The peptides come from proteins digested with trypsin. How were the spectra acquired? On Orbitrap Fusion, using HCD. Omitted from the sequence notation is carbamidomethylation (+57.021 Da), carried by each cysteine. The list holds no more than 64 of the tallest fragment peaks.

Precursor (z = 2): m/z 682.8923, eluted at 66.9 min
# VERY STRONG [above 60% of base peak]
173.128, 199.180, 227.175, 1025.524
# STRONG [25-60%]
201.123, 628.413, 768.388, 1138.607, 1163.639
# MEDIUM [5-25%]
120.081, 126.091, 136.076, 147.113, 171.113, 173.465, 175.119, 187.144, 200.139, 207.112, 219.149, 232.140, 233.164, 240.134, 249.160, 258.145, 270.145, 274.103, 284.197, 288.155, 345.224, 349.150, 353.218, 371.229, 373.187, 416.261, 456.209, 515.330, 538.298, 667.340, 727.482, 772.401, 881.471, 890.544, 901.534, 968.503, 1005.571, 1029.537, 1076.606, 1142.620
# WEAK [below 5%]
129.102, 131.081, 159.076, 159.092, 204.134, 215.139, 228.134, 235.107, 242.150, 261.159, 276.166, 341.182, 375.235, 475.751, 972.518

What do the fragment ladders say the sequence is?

The precursor ion at m/z 682.8923 carries charge 2+, so its neutral mass is 1363.770 Da.

The y ions, taken from the C-terminus, build up from water plus a proton (19.018):
y1 175.119: +156.101 = R
y2 276.166: +101.047 = T
y3 375.235: +99.069 = V
y4 538.298: +163.063 = Y
y5 667.340: +129.042 = E
y6 768.388: +101.048 = T
y7 881.471: +113.083 = L/I
y8 968.503: +87.032 = S
y9 1025.524: +57.021 = G
y10 1138.607: +113.083 = L/I
Final y -> MH+: 226.17 = maybe L/I + L/I

That gives <226.17>LGSLTEYVTR; these steps do not settle the rest. L stands for leucine or isoleucine, which have the same mass.

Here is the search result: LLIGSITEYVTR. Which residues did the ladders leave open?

226.17 = LL (calculated 226.168)
Peptide mass: 1363.771 Da (calculated).

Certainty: 99%
Labelled peaks: {"136.08": "imm Y", "171.11": "int IG", "173.13": "int SI-CO", "175.12": "y1", "187.14": "int IT-CO", "199.18": "a2", "201.12": "int SI", "215.14": "int IT", "227.18": "b2", "240.13": "int IGS-H2O", "258.15": "int IGS", "276.17": "y2", "284.20": "int LIG", "371.23": "int LIGS", "375.24": "y3", "475.75": "y8-H2O^2", "538.30": "y4", "667.34": "y5", "768.39": "y6", "881.47": "y7", "968.50": "y8", "1025.52": "y9", "1138.61": "y10"}